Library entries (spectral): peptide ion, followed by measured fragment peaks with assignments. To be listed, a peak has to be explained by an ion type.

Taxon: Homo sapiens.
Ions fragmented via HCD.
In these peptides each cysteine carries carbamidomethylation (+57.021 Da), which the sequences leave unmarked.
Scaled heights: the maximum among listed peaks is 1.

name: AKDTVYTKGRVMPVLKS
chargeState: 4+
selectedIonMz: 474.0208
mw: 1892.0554
masses: [136.076, 169.134, 183.113, 189.087, 197.129, 199.072, 200.140, 217.082, 234.145, 242.187, 247.108, 265.118, 298.140, 315.166, 316.149, 347.229, 416.213, 450.913, 456.259, 456.512, 469.769, 483.264, 493.796, 515.283, 543.351, 557.843, 565.316, 608.368, 675.866, 680.896, 681.389, 689.898, 724.395, 739.432, 773.925]
heights: [1.00, 0.12, 0.13, 0.24, 0.15, 0.15, 0.22, 0.25, 0.52, 0.36, 0.17, 0.16, 0.30, 0.20, 0.12, 0.12, 0.16, 0.18, 0.25, 0.12, 0.18, 0.34, 0.14, 0.30, 0.12, 0.18, 0.35, 0.31, 0.40, 0.11, 0.11, 0.36, 0.25, 0.15, 0.70]
ann: ["Imm-Y", "int PV-CO", "b2-NH3", "int DT-CO", "int PV", "int DT-H2O", "b2", "int DT", "y2", "int LK", "int YT-H2O", "int YT", "b3-NH3", "b3", "int DTV", "y3", "b4", "b12^3", "y16^4", "y16^4 iso1", "prec-NH3^4", "b13^3", "y9^2", "b5", "y5", "y10^2", "y15^3", "y11^2", "b12^2", "y12-H2O^2", "y12-NH3^2", "y12^2", "b13^2", "y13^2", "b14^2"]
How sure: near certain

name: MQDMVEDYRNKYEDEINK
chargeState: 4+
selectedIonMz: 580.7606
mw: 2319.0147
masses: [102.055, 104.053, 129.102, 130.086, 136.075, 147.112, 201.122, 219.079, 229.118, 243.079, 244.092, 247.074, 260.105, 261.155, 358.106, 375.132, 491.243, 503.280, 605.622, 618.309, 649.304, 687.643, 730.325, 736.359, 747.349, 793.873, 858.395, 899.416, 907.928, 910.411]
heights: [0.09, 1.00, 0.41, 0.14, 0.25, 0.34, 0.09, 0.33, 0.12, 0.14, 0.10, 0.28, 0.19, 0.21, 0.07, 0.14, 0.37, 0.09, 0.14, 0.08, 0.13, 0.28, 0.07, 0.28, 0.09, 0.16, 0.40, 0.07, 0.32, 0.08]
ann: ["Imm-E", "Imm-M", "y1-H2O", "y1-NH3", "Imm-Y", "y1", "int VE-CO", "int DM-CO", "int VE", "b2-NH3", "int QD", "int DM", "b2", "y2", "b3-NH3", "b3", "y11^3", "y4", "y14^3", "y5", "y15^3", "y16^3", "y17^3", "y11^2", "y6", "y12^2", "y13^2", "y14-NH3^2", "y14^2", "y7"]
How sure: near certain